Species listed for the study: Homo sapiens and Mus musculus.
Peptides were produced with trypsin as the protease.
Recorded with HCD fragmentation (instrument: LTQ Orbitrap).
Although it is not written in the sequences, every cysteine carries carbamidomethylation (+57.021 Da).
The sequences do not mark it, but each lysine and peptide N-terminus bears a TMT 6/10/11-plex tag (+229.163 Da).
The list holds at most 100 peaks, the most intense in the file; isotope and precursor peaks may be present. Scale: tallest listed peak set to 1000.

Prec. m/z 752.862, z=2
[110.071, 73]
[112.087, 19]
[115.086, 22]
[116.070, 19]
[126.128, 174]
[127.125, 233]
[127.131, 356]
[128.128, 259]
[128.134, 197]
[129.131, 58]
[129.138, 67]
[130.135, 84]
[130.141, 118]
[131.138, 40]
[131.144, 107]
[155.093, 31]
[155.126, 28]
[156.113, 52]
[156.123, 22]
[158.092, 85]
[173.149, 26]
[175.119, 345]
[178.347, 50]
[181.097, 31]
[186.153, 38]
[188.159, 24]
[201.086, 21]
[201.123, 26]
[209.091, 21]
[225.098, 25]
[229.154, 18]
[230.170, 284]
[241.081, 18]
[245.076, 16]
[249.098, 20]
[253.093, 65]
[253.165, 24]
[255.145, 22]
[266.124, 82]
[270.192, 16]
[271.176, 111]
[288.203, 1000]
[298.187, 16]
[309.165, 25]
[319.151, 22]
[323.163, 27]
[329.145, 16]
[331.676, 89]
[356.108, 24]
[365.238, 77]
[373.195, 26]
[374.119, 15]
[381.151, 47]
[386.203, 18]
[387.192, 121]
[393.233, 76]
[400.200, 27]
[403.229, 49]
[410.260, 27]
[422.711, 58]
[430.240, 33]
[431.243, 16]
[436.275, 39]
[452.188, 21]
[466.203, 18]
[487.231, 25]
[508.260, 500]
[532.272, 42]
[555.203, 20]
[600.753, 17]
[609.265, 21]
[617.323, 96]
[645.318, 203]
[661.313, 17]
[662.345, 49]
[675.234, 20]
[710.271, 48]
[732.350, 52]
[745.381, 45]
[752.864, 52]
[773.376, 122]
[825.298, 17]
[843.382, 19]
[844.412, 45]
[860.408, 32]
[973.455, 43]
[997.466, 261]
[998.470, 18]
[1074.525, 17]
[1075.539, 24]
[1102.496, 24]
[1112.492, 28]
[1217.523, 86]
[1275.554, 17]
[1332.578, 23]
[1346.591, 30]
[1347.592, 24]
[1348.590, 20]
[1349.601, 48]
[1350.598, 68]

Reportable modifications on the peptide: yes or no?
No modification to report.

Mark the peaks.
Imm-H = 110.071 | Imm-R-NH3 = 112.087 | reporter ion = 126.128 | reporter ion = 127.125 | reporter ion = 127.131 | reporter ion = 128.128 | reporter ion = 128.134 | reporter ion = 129.131 | reporter ion = 129.138 | reporter ion = 130.135 | reporter ion = 130.141 | reporter ion = 131.138 | reporter ion = 131.144 | y1-NH3 = 158.092 | y1 = 175.119 | internal-AE = 201.086 | internal-DH-CO = 225.098 | tag ion = 230.170 | internal-ED = 245.076 | internal-DH = 253.093 | internal-HQ = 266.124 | y2-H2O = 270.192 | y2-NH3 = 271.176 | y2 = 288.203 | internal-QAE = 329.145 | internal-EED-H2O = 356.108 | a1 = 365.238 | internal-EED = 374.119 | internal-DHQ = 381.151 | y3-NH3 = 386.203 | b1 = 393.233 | y3 = 403.229 | b5 2+ = 422.711 | internal-DHQA = 452.188 | internal-HQAE = 466.203 | b6 2+ = 487.231 | b2 = 508.260 | y4 = 532.272 | b8-NH3 2+ = 600.753 | b8 2+ = 609.265 | a3 = 617.323 | b3 = 645.318 | y5 = 661.313 | y6 = 732.350 | a4 = 745.381 | prec 2+ = 752.864 | b4 = 773.376 | y7-NH3 = 843.382 | b5 = 844.412 | y7 = 860.408 | b6 = 973.455 | y8 = 997.466 | y8 isotope = 998.470 | b7 = 1102.496 | y9 = 1112.492 | b8 = 1217.523

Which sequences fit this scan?
1) YDHQAEEDLR	99%

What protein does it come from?
Calponin-3 (CNN3, Q15417, Homo sapiens), residues 24 to 33.

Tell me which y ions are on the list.
y1, y2, y3, y4, y5, y6, y7, y8 and y9.